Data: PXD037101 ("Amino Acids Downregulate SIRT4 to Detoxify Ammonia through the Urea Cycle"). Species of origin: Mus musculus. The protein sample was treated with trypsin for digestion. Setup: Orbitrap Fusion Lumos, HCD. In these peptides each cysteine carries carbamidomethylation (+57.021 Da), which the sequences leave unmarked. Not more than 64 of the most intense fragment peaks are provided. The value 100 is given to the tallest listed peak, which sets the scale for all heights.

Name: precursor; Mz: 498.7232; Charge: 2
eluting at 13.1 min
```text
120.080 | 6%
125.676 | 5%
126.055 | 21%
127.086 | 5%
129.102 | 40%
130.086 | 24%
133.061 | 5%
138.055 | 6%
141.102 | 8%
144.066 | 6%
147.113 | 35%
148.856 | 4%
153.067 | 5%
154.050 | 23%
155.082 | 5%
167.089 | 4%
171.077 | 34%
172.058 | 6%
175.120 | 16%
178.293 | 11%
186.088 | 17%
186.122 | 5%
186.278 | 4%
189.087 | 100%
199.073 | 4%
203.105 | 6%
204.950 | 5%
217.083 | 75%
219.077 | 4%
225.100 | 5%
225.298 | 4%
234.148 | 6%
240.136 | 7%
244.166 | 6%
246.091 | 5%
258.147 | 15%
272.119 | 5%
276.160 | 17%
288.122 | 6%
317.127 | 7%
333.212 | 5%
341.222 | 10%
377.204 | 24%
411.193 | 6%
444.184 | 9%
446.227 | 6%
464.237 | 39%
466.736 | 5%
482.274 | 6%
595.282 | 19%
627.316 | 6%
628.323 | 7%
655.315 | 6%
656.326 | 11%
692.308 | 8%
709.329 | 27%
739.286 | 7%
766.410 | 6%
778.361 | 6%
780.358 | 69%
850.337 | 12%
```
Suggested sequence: SEANMSTEK [90%]
Monoisotopic mass: 995.4230 Da; Bond coverage: 7 of 8; From protein: SAFB-like transcription modulator (Sltm, Q8CH25); Location: 882-890; Stretches of unproven order: S1-E2
Peak assignments: 129.102 y1-H2O | 130.086 y1-NH3 | 147.113 y1 | 186.088 internal AN | 189.087 a2 | 199.073 b2-H2O | 217.083 b2 | 246.091 internal NM | 258.147 y2-H2O | 276.160 y2 | 288.122 b3 | 377.204 y3 | 446.227 y4-H2O | 464.237 y4 | 595.282 y5 | 692.308 y6-NH3 | 709.329 y6 | 780.358 y7 | 850.337 b8